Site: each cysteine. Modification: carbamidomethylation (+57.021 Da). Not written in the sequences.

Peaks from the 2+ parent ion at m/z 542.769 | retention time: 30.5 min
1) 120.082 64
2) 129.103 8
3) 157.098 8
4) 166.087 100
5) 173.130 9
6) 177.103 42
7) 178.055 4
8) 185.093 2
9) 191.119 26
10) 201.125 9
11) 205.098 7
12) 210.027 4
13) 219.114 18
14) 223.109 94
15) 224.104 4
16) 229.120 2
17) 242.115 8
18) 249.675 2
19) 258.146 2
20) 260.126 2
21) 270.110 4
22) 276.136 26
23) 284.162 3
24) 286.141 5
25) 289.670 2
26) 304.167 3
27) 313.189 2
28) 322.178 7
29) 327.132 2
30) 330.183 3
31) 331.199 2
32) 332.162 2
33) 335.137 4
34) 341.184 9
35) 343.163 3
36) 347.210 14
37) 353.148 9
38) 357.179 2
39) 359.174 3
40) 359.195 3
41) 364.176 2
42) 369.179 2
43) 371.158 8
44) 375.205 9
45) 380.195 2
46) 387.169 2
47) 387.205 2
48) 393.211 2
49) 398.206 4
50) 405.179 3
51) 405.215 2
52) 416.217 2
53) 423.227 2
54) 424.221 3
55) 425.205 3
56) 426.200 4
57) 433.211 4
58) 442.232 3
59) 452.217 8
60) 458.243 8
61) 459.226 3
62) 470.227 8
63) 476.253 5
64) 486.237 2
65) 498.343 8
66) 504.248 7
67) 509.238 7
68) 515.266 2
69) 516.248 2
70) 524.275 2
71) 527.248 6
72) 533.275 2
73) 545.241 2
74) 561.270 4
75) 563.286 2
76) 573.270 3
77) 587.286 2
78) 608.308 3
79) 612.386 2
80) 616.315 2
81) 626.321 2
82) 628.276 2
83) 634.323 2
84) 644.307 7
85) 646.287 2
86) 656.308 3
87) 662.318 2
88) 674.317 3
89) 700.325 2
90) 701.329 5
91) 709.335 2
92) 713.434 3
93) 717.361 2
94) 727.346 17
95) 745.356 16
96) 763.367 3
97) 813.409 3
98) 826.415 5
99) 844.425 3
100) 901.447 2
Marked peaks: 120.08 immonium F, 129.10 GV-CO internal, 157.10 GV internal, 166.09 y1, 173.13 TV-CO internal, 191.12 a2, 201.13 TV internal, 205.10 y2-H2O, 219.11 b2, 223.11 y2, 229.12 VE internal, 242.12 GTT-H2O internal, 258.15 TVG internal, 260.13 GTT internal, 276.14 b3, 286.14 GVE internal, 304.17 y3-H2O, 322.18 y3, 343.16 GVEG internal, 347.21 a4, 359.20 GTTV internal, 375.21 b4, 405.22 y4-H2O, 423.23 y4, 433.21 FGVE internal, 476.25 a5, 486.24 b5-H2O, 504.25 b5, 524.28 y5, 533.28 a6, 561.27 b6, 563.29 y6-H2O, 634.32 a7, 644.31 b7-H2O, 662.32 b7, 745.36 b8-H2O, 763.37 b8, 844.43 b9-H2O, 901.45 b10-H2O
Peptide call: AFGVEGTTVGF 99%
Modified residues: none
Explained intensity: 65%
Bond coverage: 9 of 10
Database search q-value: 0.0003
Peptide ends: one end was not made by the enzyme
Order not fixed by the main ion series: A1-F2

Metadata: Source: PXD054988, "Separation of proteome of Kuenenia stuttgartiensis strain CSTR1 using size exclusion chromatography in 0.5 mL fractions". Organism: Candidatus Kuenenia stuttgartensis. Recorded for this sample: run type: fraction series; strain: CSTR1; material: cell extract; extract: size exclusion fraction F3 (0.5 mL); fraction: F3. The peptides come from proteins digested with trypsin. Run on Orbitrap Fusion, fragmented with HCD.